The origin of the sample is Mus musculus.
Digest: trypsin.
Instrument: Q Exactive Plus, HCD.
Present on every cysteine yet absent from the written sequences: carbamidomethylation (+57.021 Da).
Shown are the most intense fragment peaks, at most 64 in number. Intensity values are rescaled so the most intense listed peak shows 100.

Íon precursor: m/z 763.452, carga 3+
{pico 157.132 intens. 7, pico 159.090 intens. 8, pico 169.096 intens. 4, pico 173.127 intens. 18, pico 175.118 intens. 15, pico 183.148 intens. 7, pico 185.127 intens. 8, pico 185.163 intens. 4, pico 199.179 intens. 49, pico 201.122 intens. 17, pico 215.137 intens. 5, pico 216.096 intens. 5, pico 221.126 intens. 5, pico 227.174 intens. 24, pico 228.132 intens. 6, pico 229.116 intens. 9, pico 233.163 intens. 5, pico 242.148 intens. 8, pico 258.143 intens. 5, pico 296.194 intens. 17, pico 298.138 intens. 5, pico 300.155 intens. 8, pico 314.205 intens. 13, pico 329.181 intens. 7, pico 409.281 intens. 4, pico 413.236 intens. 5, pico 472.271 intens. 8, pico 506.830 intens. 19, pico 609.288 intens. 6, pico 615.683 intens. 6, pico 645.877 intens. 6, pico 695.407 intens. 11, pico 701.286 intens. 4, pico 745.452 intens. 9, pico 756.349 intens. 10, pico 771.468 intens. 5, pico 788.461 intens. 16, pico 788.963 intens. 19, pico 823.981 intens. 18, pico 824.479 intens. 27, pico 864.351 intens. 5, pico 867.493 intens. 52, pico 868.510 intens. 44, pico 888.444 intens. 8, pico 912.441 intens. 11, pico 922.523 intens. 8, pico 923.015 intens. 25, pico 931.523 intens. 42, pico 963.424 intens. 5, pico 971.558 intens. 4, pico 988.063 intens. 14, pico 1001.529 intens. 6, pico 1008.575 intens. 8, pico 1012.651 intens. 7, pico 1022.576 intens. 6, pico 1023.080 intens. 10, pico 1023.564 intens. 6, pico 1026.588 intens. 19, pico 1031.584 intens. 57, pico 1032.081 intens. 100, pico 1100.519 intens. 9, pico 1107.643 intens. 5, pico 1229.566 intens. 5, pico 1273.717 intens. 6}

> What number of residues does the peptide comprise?
Number of residues: 21.

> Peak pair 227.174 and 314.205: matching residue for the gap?
With a residue mass of 87.032, serine (S) matches the gap of 87.031.

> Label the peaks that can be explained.
175.118: y1 +R, 1012.651: y9, 506.830: y9++, 645.877: y11++ +YD, 695.407: y12++ +V, 788.461: y14++ +SV, 823.981: y15++ +A, 867.493: y16++ +S, 931.523: y17++ +Q, 988.063: y18++ +L, 1031.584: y19++ +S, 227.174: b2 +LI, 314.205: b3 +S, 1273.717: y11-NH3, 922.523: y17-H2O++, 923.015: y17-NH3++, 1022.576: y19-H2O++, 296.194: b3-H2O, 409.281: b4-H2O, 199.179: a2, 157.132: IA-CO internal, 173.127: IS-CO internal, 185.127: IA internal, 201.122: IS internal, 215.137: LT internal, 216.096: QS internal, 229.116: DL internal, 242.148: LQ internal, 258.143: ASV internal, 329.181: SLQ internal, 788.963: y14++ isotope, 824.479: y15++ isotope, 1023.080: y19-H2O++ isotope, 1032.081: y19++ isotope

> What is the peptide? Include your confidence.
LISLQSASVVYDLLTIALGRR
Certainty: 99%
Alternative assignments: -
Further peaks fit a co-eluting peptide: WGEAGAEYVVESTGVFTTMEK (3+, m/z 764.36): 609.288: y5, 701.286: b7, 756.349: y6, 864.351: b8, 912.441: y8, 1100.519: y10, 1229.566: y11